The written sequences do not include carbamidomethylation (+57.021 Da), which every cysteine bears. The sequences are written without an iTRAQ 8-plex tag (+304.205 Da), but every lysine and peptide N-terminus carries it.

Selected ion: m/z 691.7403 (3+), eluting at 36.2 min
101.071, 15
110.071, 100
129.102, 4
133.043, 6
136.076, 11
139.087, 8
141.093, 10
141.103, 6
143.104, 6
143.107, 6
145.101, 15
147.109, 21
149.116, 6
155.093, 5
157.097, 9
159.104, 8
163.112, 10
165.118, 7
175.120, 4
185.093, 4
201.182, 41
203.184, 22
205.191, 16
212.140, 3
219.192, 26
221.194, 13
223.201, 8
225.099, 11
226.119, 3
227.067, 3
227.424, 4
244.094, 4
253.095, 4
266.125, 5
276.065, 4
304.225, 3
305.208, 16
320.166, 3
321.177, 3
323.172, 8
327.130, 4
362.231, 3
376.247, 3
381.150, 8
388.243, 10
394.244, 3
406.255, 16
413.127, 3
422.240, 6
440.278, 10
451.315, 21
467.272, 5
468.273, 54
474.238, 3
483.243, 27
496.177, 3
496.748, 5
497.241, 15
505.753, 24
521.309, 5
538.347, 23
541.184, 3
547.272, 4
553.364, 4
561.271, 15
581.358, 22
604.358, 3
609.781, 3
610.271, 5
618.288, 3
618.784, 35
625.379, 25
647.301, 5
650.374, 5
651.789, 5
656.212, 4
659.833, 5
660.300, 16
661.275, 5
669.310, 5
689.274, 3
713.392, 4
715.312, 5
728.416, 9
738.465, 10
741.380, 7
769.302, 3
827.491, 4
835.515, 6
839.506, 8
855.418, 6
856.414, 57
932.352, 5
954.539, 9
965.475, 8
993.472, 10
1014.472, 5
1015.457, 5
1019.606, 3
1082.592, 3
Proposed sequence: TPPQVVQPSPSLSK (90%)
Modified residues: only the fixed ones | Precursor mass error: -4.8 ppm | Bond coverage: 8 of 13 | Precursor neutral mass: 2072.199 Da | Order taken from the database: P2-Q4, V6-Q7, P8-S9, S11-L12
Assigned peaks:
| m/z | ion |
|---|---|
| 538.347 | y2 |
| 451.315 | y1 |
| 406.255 | b1 |
| 101.071 | Imm-Q |
| 738.465 | y4 |
| 728.416 | b4 |
| 835.515 | y5 |
| 827.491 | b5 |
| 1019.606 | y7 |
Apparently also in the isolation window: YICDHQDTLSSK (3+), giving b2 581.358, y3 625.379, y5 839.506, b4 856.414, y6 954.539, b5 993.472, y7 1082.592

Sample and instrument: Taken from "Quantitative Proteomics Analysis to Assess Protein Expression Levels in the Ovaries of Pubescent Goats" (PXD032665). Sample from Capra hircus. The sample: strain: Anhui white goat; material: ovary; itraq mix: prepubertal and pubertal ovaries. The digestion used trypsin. What were the spectra measured on? Q Exactive HF.